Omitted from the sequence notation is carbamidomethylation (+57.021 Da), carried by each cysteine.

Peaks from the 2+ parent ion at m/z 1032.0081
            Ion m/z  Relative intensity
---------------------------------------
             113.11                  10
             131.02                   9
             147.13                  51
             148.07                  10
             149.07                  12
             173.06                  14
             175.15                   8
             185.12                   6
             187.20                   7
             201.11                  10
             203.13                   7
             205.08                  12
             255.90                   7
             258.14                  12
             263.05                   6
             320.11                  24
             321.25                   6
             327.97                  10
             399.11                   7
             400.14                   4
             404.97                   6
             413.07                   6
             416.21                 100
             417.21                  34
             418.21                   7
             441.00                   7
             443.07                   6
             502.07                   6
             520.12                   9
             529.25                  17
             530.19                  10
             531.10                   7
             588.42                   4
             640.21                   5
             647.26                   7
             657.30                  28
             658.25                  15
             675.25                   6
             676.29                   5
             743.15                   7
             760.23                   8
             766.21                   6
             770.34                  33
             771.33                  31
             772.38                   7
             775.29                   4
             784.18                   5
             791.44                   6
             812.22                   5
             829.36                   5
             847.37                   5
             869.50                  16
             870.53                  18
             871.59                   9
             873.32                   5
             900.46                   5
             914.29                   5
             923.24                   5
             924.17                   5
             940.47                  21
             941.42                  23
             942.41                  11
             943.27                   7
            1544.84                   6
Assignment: SIGM(+15.99)DPDDIYAVIQIPGSR
Confidence: secure
Monoisotopic mass: 2062.0041 Da | Backbone bonds with an ion: 11 of 18 | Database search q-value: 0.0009 | Taxon: Mus musculus | Neutral mass: 2062.002 Da
Ions assigned: 173.06 is a(2) | 175.15 is y(1) | 201.11 is b(2) | 258.14 is b(3) | 399.11 is y(4)-NH3 | 416.21 is y(4) | 417.21 is y(4) iso1 | 502.07 is b(5)-H2O | 520.12 is b(5) | 529.25 is y(5) | 640.21 is y(6)-NH3 | 657.30 is y(6) | 658.25 is y(6) iso1 | 770.34 is y(7) | 829.36 is b(8)-H2O | 847.37 is b(8) | 869.50 is y(8) | 940.47 is y(9)

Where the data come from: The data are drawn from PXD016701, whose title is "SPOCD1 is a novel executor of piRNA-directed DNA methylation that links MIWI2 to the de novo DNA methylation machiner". The sample was obtained from Mus musculus. Recorded for this sample: material: foetal testis; time: embryonic day 16.5; genotype: Spocd1 HA-tagged (Spocd1HA/+); treatment: benzonase; extract: anti-HA immunoprecipitation. Digestion of the proteins employed trypsin. Data were collected with HCD fragmentation on Orbitrap Fusion Lumos. Fragment tolerance: 0.5 m/z.